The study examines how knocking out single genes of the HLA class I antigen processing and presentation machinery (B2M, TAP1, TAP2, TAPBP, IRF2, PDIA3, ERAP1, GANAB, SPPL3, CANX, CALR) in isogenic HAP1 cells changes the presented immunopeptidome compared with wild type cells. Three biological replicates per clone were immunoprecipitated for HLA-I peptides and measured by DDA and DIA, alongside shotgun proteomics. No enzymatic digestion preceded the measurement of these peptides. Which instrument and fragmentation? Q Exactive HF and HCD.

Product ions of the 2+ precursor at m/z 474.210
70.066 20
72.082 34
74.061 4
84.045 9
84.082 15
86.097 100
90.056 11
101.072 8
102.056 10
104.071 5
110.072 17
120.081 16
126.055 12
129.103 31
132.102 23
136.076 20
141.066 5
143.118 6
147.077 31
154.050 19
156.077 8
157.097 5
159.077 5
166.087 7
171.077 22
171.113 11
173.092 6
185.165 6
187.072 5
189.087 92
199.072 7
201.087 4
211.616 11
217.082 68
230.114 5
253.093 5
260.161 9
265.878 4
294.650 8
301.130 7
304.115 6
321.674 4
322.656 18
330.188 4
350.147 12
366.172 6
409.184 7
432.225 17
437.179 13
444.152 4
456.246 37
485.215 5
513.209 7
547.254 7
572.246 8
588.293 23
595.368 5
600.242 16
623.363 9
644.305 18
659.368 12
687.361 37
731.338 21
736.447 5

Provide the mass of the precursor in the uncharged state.
946.405 Da, obtained as 2 × (m/z − 1.00728).

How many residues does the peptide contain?
Its length is 8 residues.

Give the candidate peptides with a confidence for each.
SESPDHYL
Certainty: 99%

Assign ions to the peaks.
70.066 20 imm P
72.082 34 ?
74.061 4 ?
84.045 9 imm E-H2O
84.082 15 ?
86.097 100 imm L/I
90.056 11 ?
101.072 8 ?
102.056 10 imm E
104.071 5 ?
110.072 17 imm H
120.081 16 ?
126.055 12 ?
129.103 31 ?
132.102 23 y1
136.076 20 imm Y
141.066 5 ?
143.118 6 ?
147.077 31 ?
154.050 19 ?
156.077 8 ?
157.097 5 ?
159.077 5 ?
166.087 7 ?
171.077 22 ?
171.113 11 ?
173.092 6 ?
185.165 6 ?
187.072 5 ?
189.087 92 a2
199.072 7 b2-H2O
201.087 4 ?
211.616 11 ?
217.082 68 b2
230.114 5 ?
253.093 5 int(DH)
260.161 9 ?
265.878 4 ?
294.650 8 ?
301.130 7 int(HY)
304.115 6 b3
321.674 4 ?
322.656 18 y5(2+)
330.188 4 ?
350.147 12 int(PDH)
366.172 6 y6(2+)
409.184 7 ?
432.225 17 y3
437.179 13 int(SPDH)
444.152 4 ?
456.246 37 ?
485.215 5 ?
513.209 7 int(PDHY)
547.254 7 y4
572.246 8 ?
588.293 23 ?
595.368 5 ?
600.242 16 ?
623.363 9 ?
644.305 18 y5
659.368 12 ?
687.361 37 ?
731.338 21 y6
736.447 5 ?

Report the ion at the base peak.
The signal at m/z 86.097 is annotated imm L/I: the immonium ion of leucine or isoleucine.

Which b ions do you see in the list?
b2 and b3.